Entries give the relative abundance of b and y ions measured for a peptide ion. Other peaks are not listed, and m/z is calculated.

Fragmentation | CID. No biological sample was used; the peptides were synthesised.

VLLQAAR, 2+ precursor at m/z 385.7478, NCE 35
#1 175.119|2 [y1]
#2 213.160|40 [b2]
#3 246.156|4 [y2]
#4 279.672|20 [y5²⁺]
#5 317.193|13 [y3]
#6 326.244|10 [b3]
#7 336.214|4 [y6²⁺]
#8 445.252|26 [y4]
#9 454.302|4 [b4]
#10 525.340|3 [b5]
#11 558.336|100 [y5]
#12 596.377|2 [b6]
#13 671.420|5 [y6]

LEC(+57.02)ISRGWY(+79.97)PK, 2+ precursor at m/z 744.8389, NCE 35
#1 243.134|3 [b2]
#2 244.166|21 [y2]
#3 403.165|14 [b3]
#4 443.702|2 [y6²⁺]
#5 487.195|34 [y3]
#6 501.745|1 [b8²⁺]
#7 516.249|4 [b4]
#8 543.760|5 [y8²⁺]
#9 603.281|2 [b5]
#10 623.776|69 [y9²⁺]
#11 671.786|8 [b10²⁺]
#12 673.275|8 [y4]
#13 688.297|6 [y10²⁺]
#14 730.296|31 [y5]
#15 759.382|21 [b6]
#16 816.403|7 [b7]
#17 886.397|8 [y6]
#18 973.429|30 [y7]
#19 1002.483|51 [b8]
#20 1086.513|12 [y8]
#21 1245.512|100 [b9]
#22 1246.544|39 [y9]
#23 1342.565|2 [b10]

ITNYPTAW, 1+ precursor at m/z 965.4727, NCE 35
#1 276.134|2 [y2]
#2 329.182|2 [b3]
#3 474.235|100 [y4]
#4 492.245|6 [b4]
#5 589.298|4 [b5]
#6 637.298|21 [y5]
#7 690.346|6 [b6]
#8 751.341|14 [y6]
#9 761.383|100 [b7]
#10 852.389|1 [y7]

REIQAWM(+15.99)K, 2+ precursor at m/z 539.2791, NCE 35
#1 276.136|8 [y4²⁺]
#2 286.151|7 [b2]
#3 294.148|29 [y2]
#4 392.709|19 [b6²⁺]
#5 399.235|10 [b3]
#6 466.226|26 [b7²⁺]
#7 480.228|18 [y3]
#8 527.294|31 [b4]
#9 551.265|13 [y4]
#10 598.331|49 [b5]
#11 679.323|4 [y5]
#12 784.410|100 [b6]
#13 792.407|6 [y6]
#14 921.450|7 [y7]
#15 931.445|56 [b7]

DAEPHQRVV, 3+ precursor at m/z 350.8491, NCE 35
#1 118.086|2 [y1]
#2 187.071|23 [b2]
#3 275.616|2 [b5²⁺]
#4 316.114|10 [b3]
#5 319.690|15 [y5²⁺]
#6 339.646|50 [b6²⁺]
#7 368.217|100 [y6²⁺]
#8 432.738|75 [y7²⁺]
#9 467.230|2 [b8²⁺]
#10 468.257|26 [y8²⁺]
#11 501.314|2 [y4]

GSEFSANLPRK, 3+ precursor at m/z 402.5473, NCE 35
#1 145.061|6 [b2]
#2 257.179|2 [y4²⁺]
#3 274.103|3 [b3]
#4 314.200|2 [y5²⁺]
#5 349.719|6 [y6²⁺]
#6 393.235|23 [y7²⁺]
#7 400.267|1 [y3]
#8 421.172|2 [b4]
#9 466.769|100 [y8²⁺]
#10 513.351|2 [y4]
#11 530.265|3 [b10²⁺]
#12 531.291|87 [y9²⁺]

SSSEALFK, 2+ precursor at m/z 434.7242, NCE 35
#1 147.113|14 [y1]
#2 175.071|30 [b2]
#3 294.181|11 [y2]
#4 347.692|9 [y6²⁺]
#5 391.146|7 [b4]
#6 407.265|11 [y3]
#7 478.302|5 [y4]
#8 575.267|7 [b6]
#9 607.345|7 [y5]
#10 694.377|100 [y6]
#11 722.336|7 [b7]
#12 781.409|4 [y7]

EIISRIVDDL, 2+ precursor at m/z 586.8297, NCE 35
#1 243.134|45 [b2]
#2 247.129|38 [y2]
#3 300.179|4 [b5²⁺]
#4 356.218|9 [b3]
#5 356.721|7 [b6²⁺]
#6 362.156|69 [y3]
#7 365.708|1 [y6²⁺]
#8 406.255|9 [b7²⁺]
#9 409.224|4 [y7²⁺]
#10 443.250|23 [b4]
#11 461.224|42 [y4]
#12 463.769|7 [b8²⁺]
#13 465.766|30 [y8²⁺]
#14 521.282|36 [b9²⁺]
#15 522.308|70 [y9²⁺]
#16 574.308|28 [y5]
#17 599.351|18 [b5]
#18 712.435|34 [b6]
#19 730.409|15 [y6]
#20 811.504|100 [b7]
#21 817.441|57 [y7]
#22 926.531|32 [b8]
#23 930.525|57 [y8]
#24 1041.557|15 [b9]
#25 1043.609|4 [y9]

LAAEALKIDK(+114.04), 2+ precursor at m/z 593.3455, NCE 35
#1 185.128|8 [b2]
#2 256.166|7 [b3]
#3 261.156|27 [y1]
#4 376.183|23 [y2]
#5 385.208|13 [b4]
#6 401.245|2 [y6²⁺]
#7 456.245|19 [b5]
#8 463.271|15 [b9²⁺]
#9 489.267|23 [y3]
#10 501.285|58 [y8²⁺]
#11 536.803|100 [y9²⁺]
#12 569.329|23 [b6]
#13 617.362|47 [y4]
#14 697.424|11 [b7]
#15 730.446|49 [y5]
#16 801.483|48 [y6]
#17 810.508|25 [b8]
#18 925.535|40 [b9]
#19 930.525|17 [y7]
#20 1001.563|21 [y8]
#21 1072.600|2 [y9]

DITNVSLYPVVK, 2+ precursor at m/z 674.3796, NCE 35
#1 229.118|3 [b2]
#2 246.181|2 [y2]
#3 330.166|3 [b3]
#4 442.302|48 [y4]
#5 444.209|6 [b4]
#6 543.277|57 [b5]
#7 560.324|19 [y10²⁺]
#8 605.366|36 [y5]
#9 630.309|7 [b6]
#10 718.450|14 [y6]
#11 743.393|12 [b7]
#12 805.482|100 [y7]
#13 904.550|11 [y8]
#14 906.457|28 [b8]
#15 1018.593|6 [y9]
#16 1102.578|3 [b10]
#17 1119.641|6 [y10]
#18 1201.646|7 [b11]

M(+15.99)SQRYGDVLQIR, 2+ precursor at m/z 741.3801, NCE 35
#1 288.203|2 [y2]
#2 416.262|4 [y3]
#3 477.211|1 [b8²⁺]
#4 519.234|3 [b4]
#5 529.346|4 [y4]
#6 533.753|2 [b9²⁺]
#7 560.317|2 [y9²⁺]
#8 597.782|2 [b10²⁺]
#9 624.346|3 [y10²⁺]
#10 628.414|100 [y5]
#11 654.324|1 [b11²⁺]
#12 667.862|3 [y11²⁺]
#13 800.462|6 [y7]
#14 854.346|66 [b7]
#15 953.415|5 [b8]
#16 963.526|11 [y8]
#17 1066.499|5 [b9]
#18 1194.557|4 [b10]
#19 1307.641|7 [b11]